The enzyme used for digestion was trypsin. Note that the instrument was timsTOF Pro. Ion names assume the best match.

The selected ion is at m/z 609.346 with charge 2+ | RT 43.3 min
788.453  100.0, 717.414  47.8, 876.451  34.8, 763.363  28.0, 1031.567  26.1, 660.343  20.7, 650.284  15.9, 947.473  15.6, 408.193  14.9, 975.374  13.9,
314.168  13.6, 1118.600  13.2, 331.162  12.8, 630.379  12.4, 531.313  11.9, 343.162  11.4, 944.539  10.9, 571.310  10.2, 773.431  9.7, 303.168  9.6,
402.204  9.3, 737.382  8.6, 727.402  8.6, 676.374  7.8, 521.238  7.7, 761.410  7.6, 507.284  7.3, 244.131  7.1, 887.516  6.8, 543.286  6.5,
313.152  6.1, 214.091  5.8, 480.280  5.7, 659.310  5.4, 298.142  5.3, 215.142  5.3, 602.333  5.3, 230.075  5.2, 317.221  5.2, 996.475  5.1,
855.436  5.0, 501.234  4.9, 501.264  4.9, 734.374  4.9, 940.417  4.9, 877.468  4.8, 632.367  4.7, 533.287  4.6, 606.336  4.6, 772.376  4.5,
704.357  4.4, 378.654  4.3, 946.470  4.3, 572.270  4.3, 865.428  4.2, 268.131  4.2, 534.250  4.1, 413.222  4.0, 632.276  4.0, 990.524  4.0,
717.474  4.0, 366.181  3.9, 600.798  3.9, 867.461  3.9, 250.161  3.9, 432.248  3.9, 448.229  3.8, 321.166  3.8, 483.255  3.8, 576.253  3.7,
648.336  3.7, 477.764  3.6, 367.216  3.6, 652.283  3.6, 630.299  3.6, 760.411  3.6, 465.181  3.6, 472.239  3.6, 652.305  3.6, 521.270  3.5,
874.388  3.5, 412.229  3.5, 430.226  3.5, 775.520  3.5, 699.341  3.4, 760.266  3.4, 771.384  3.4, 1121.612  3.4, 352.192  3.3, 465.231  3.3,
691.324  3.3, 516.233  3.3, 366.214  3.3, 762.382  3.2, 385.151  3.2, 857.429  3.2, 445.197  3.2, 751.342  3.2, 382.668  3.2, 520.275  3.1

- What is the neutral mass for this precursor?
  Result 1216.677 Da; calc: (m/z − 1.00728) × 2.

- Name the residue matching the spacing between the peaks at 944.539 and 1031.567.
  A difference of 87.028 is observed; it matches serine (S), residue mass 87.032.

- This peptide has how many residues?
  Length: 13 residues.

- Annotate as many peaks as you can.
  317.221 → y3 +VAK
432.248 → y4 +D
531.313 → y5 +V
630.379 → y6 +V
717.414 → y7 +S
788.453 → y8 +A
887.516 → y9 +V
944.539 → y10 +G
1031.567 → y11 +S
1118.600 → y12 +S
331.162 → b4
430.226 → b5 +V
501.264 → b6 +A
507.284 → y11-H2O^2+
313.152 → b4-H2O
483.255 → b6-H2O
303.168 → a4
244.131 → SGV internal
314.168 → VVD internal

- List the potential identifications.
  VSSGVASVVDVAK (prob. 99%)

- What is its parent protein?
  Perilipin-4 (PLIN4, Q96Q06), residues 106 to 118.